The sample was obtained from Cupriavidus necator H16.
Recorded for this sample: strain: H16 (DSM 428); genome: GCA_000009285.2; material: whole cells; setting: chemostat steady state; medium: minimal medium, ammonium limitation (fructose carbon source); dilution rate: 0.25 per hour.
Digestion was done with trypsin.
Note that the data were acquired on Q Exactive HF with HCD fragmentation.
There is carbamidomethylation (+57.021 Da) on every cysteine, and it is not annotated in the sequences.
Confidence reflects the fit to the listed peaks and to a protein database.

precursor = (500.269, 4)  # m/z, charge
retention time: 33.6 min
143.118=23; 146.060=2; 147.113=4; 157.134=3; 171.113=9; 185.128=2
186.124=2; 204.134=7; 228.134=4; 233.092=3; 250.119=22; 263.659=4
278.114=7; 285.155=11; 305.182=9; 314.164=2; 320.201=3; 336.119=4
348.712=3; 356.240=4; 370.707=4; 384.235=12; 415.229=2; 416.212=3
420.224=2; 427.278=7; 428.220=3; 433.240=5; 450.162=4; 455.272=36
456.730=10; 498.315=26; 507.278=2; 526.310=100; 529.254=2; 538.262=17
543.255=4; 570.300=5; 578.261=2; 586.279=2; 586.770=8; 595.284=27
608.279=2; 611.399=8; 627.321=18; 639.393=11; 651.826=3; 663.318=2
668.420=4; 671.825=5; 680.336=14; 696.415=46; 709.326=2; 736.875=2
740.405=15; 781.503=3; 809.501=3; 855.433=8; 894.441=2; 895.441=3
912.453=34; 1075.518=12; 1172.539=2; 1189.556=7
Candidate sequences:
1. RGAVAALGINYGDLGHQTGK (confident, 99%)
PTMs: none; Share of listed intensity explained: 97%; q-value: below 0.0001; Protein: ABC transporter substrate-binding protein (H16_A1399, Q0KBT6); Residues: 255-274; Precursor neutral mass: 1997.047 Da; Residues the ladder does not order: R1-V4
Assigned peaks:
| m/z | ion |
|---|---|
| 147.113 | y1 |
| 204.134 | y2 |
| 305.182 | y3 |
| 433.240 | y4 |
| 570.300 | y5 |
| 627.321 | y6 |
| 314.164 | y6^2 |
| 740.405 | y7 |
| 370.707 | y7^2 |
| 855.433 | y8 |
| 428.220 | y8^2 |
| 912.453 | y9 |
| 456.730 | y9^2 |
| 1075.518 | y10 |
| 538.262 | y10^2 |
| 1189.556 | y11 |
| 595.284 | y11^2 |
| 651.826 | y12^2 |
| 680.336 | y13^2 |
| 736.875 | y14^2 |
| 384.235 | b4 |
| 455.272 | b5 |
| 526.310 | b6 |
| 263.659 | b6^2 |
| 639.393 | b7 |
| 320.201 | b7^2 |
| 696.415 | b8 |
| 348.712 | b8^2 |
| 809.501 | b9 |
| 186.124 | y2-H2O |
| 415.229 | y4-H2O |
| 416.212 | y4-NH3 |
| 894.441 | y9-H2O |
| 529.254 | y10-H2O^2 |
| 1172.539 | y11-NH3 |
| 586.279 | y11-H2O^2 |
| 586.770 | y11-NH3^2 |
| 671.825 | y13-NH3^2 |
| 356.240 | a4 |
| 427.278 | a5 |
| 498.315 | a6 |
| 611.399 | a7 |
| 668.420 | a8 |
| 781.503 | a9 |
| 143.118 | internal AV-CO |
| 157.134 | internal AL-CO |
| 171.113 | internal AV |
| 185.128 | internal AL |
| 228.134 | internal IN |
| 250.119 | internal NY-CO |
| 278.114 | internal NY |
| 285.155 | internal GIN |
| 336.119 | internal YGD |
| 450.162 | internal NYGD |
| 895.441 | y9-H2O iso1 |